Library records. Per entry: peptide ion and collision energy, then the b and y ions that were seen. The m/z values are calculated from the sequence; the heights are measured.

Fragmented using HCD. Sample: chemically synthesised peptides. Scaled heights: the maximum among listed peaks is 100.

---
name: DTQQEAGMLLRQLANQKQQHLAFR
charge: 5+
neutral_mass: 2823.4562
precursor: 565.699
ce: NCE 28
mz: [175.1190,217.0819,322.1874,345.1405,393.2245,450.2459,473.1991,485.2723,506.3085,514.2934,578.3227,579.9922,617.6868,635.3442,643.3674,655.3815,670.8627,685.3531,699.0617,718.0688,727.4048,741.7479,771.4260,784.7621]
intensity: [45,57,18,9,27,13,14,12,21,22,15,30,70,62,24,95,50,16,16,100,15,75,15,48]
label: ["y1","b2","y2","b3","y3","y7^2+","b4","y12^3+","y4","y8^2+","y9^2+","y14^3+","y15^3+","y10^2+","y5","y16^3+","y11^2+","b18^3+","y17^3+","y18^3+","y12^2+","y19^3+","y6","y20^3+"]

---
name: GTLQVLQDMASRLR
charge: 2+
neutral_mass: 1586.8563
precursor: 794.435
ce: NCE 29
mz: [175.1190,272.1605,288.2030,400.2191,499.2875,545.2953,594.8295,602.3733,612.3715,658.8588,715.4008,733.4138,740.4301,765.9247,848.4407,855.4570,976.4993,1089.5834,1188.6517,1300.6678,1413.7518]
intensity: [46,5,16,25,35,14,5,5,16,33,20,100,5,10,17,28,16,20,10,11,20]
label: ["y1","b3","y2","b4","b5","y9^2+","y10^2+","y5","b6","y11^2+","y12^2+","y6","b7","y13^2+","y7","b8","y8","y9","y10","b12","b13"]

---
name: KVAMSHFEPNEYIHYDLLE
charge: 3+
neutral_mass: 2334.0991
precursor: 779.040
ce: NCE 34
mz: [148.0604,228.1707,261.1445,299.2078,327.6732,374.2286,395.1925,401.2074,430.2483,451.7346,465.7287,514.2551,571.2766,635.7979,652.3188,654.3392,717.3295,773.8716,789.3777,801.4076,842.4011,902.4618,909.9203,923.9327,930.4502,981.4462,1037.9882,1054.4751,1094.5303,1141.5459,1270.5885,1405.6635]
intensity: [100,10,43,4,29,1,1,13,4,11,36,4,5,14,2,31,13,4,10,8,10,6,1,3,20,27,8,1,2,1,2,3]
label: ["y1","b2","y2","b3","b6^2+","y3","y6^2+","b7^2+","b4","y7^2+","b8^2+","b9^2+","b10^2+","b11^2+","y5","b6","b12^2+","b13^2+","y6","b7","b14^2+","y7","y14^2+","b15^2+","b8","b16^2+","b17^2+","y17^2+","b18^2+","b10","b11","y11"]

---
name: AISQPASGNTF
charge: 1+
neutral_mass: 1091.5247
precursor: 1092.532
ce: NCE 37
mz: [166.0863,185.1284,267.1339,272.1605,381.1768,400.2191,497.2718,525.2303,596.2675,693.3203]
intensity: [6,100,27,15,7,9,6,5,5,60]
label: ["y1","b2","y2","b3","y3","b4","b5","y5","y6","y7"]

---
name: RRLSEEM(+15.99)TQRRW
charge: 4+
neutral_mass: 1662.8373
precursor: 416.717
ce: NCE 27
mz: [157.1084,321.6877,323.1826,361.1983,373.7065,386.2090,435.2227,447.2242,459.7267,510.2506,511.7455,576.2667,619.7828,676.3248]
intensity: [7,25,34,8,11,100,8,35,10,11,39,29,18,10]
label: ["b2^2+","b5^2+","y4^2+","y2","y5^2+","b6^2+","b10^3+","y6^2+","b7^2+","b8^2+","y7^2+","y8^2+","y9^2+","y10^2+"]

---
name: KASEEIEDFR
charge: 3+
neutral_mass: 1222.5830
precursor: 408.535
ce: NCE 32
mz: [175.1190,200.1394,287.1714,322.1874,416.2140,437.2143,545.2566,548.2513,566.2569,658.3406,679.3409]
intensity: [49,9,2,100,9,25,26,14,49,9,7]
label: ["y1","b2","b3","y2","b4","y3","b5","y9^2+","y4","b6","y5"]

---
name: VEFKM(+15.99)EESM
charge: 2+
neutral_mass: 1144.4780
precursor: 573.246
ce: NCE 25
mz: [150.0583,229.1183,237.0903,366.1329,376.1867,390.6835,455.2048,459.1908,495.1755,498.7208,504.2816,523.7121,642.2109,770.3059,780.3597,909.4022,917.3743,996.4343,1046.4169]
intensity: [39,68,59,2,6,2,8,8,2,18,2,5,4,18,9,49,100,25,25]
label: ["y1","b2","y2","y3","b3","b6^2+","b7^2+","y7^2+","y4","b8^2+","b4","y8^2+","y5","y6","b6","b7","y7","b8","y8"]

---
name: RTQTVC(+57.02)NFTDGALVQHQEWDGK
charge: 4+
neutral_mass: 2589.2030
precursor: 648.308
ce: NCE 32
mz: [147.1128,204.1343,244.1348,258.1561,293.6690,319.1612,373.6843,386.2146,430.7058,450.2039,487.2623,504.2400,505.2405,514.2332,554.7639,563.7675,586.3307,620.3094,634.2831,655.8280,684.3387,732.8486,741.8522,746.3614,762.3417,778.3587,792.3761,860.4043,865.9103,899.4006,914.9416,922.9318,1002.9471,1007.4727,1027.4592,1108.5204,1126.5276,1239.6117,1280.5688,1310.6488,1367.6703,1482.6971,1583.7449]
intensity: [12,49,7,6,9,21,4,21,2,6,67,37,26,5,11,12,100,20,14,9,52,5,63,33,16,1,71,69,14,31,4,10,6,10,21,2,20,8,2,2,4,2,2]
label: ["y1","y2","b4^2+","b2","b5^2+","y3","b6^2+","b3","b7^2+","y7^2+","b4","b8^2+","y4","y8^2+","b9^2+","y9^2+","b5","y10^2+","y5","y11^2+","y12^2+","b13^2+","y13^2+","b6","y6","y20^3+","y14^2+","b7","y15^2+","y7","b16^2+","y16^2+","y17^2+","b8","y8","b9","y9","y10","b11","y11","y12","y13","y14"]